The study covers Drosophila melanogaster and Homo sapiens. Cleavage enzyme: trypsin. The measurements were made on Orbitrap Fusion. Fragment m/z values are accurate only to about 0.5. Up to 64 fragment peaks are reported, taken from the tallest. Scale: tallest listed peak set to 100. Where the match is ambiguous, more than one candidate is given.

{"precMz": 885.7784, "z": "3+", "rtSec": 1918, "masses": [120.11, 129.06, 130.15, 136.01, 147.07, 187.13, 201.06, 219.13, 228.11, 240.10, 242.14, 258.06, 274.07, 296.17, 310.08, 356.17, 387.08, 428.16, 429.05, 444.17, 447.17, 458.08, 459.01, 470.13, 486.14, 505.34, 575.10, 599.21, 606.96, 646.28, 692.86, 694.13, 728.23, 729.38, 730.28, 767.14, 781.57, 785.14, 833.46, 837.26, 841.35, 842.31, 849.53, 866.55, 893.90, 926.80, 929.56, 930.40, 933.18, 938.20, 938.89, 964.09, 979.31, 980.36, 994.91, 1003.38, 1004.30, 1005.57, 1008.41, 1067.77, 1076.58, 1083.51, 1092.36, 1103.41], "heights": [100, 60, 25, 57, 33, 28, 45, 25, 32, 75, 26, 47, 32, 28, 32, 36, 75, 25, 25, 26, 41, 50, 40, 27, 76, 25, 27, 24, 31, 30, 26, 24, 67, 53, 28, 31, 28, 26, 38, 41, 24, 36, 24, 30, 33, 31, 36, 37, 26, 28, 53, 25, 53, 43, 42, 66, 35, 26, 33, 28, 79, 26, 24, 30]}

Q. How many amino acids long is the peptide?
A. Residues: 22.

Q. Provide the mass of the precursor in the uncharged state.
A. With 1.00728 as the proton mass, (m/z − 1.00728) × 3 = 2654.313 Da.

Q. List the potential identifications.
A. EQFVYLGEQLNNQLGYLAQHYK - 99%

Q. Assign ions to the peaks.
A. 120.11 [imm(F)], 129.06 [y1-H2O], 136.01 [imm(Y)], 147.07 [y1], 258.06 [b2], 310.08 [y2], 447.17 [y3], 575.10 [y4], 606.96 [y15+++], 646.28 [y5], 781.57 [y13++], 837.26 [b7], 938.89 [y16++], 979.31 [y8], 994.91 [y17++], 1005.57 [b17++], 1076.58 [y18++], 1092.36 [y9]

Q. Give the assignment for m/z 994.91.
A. mz=994.91; ion=y17++; description=the last 17 residues (LGEQLNNQLGYLAQHYK), charge 2+

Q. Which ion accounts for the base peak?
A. m/z 120.11 represents imm(F), namely the immonium ion of phenylalanine.

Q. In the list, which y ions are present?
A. y1, y2, y3, y4, y5, y8, y9, y13, y15, y16, y17 and y18.

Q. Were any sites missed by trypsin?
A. None present.